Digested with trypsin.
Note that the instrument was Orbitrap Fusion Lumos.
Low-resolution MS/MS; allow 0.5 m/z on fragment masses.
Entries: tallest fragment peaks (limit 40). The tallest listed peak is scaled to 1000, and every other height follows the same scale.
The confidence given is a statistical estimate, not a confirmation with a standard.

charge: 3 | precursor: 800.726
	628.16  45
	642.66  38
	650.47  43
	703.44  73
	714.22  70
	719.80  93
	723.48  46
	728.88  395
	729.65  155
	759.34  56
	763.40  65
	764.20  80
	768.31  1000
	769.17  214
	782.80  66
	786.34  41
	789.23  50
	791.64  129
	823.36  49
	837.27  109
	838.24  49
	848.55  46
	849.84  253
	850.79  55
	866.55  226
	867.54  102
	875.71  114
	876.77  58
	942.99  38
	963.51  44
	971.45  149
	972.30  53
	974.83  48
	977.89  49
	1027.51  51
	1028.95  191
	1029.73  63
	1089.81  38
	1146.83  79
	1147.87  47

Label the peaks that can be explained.
  875.71 y8
  974.83 y9 +V
  1089.81 y10 +D
  1146.83 y11 +G
  642.66 y12++ +H
  719.80 y14++ +PG
  768.31 y15++ +P
  849.84 y16++ +Y
  971.45 y18++ +GW
  1028.95 y19++ +D
  728.88 y20+++ +K
  703.44 b6
  866.55 b7 +Y
  963.51 b8 +P
  837.27 b15++
  848.55 b7-H2O
  867.54 b7 isotope
  876.77 y8 isotope
  1147.87 y11 isotope

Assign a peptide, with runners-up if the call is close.
TDKDGWYPPGHGDVFPALVNSK
Match confidence: 99%

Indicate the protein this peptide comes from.
UTP--glucose-1-phosphate uridylyltransferase (SELMODRAFT_174313, D8RTW0), residues 186 to 207 (shared; other genes: 1).

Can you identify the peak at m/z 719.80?
That's y14++ at m/z 719.80, in other words the last 14 residues (PGHGDVFPALVNSK), charge 2+.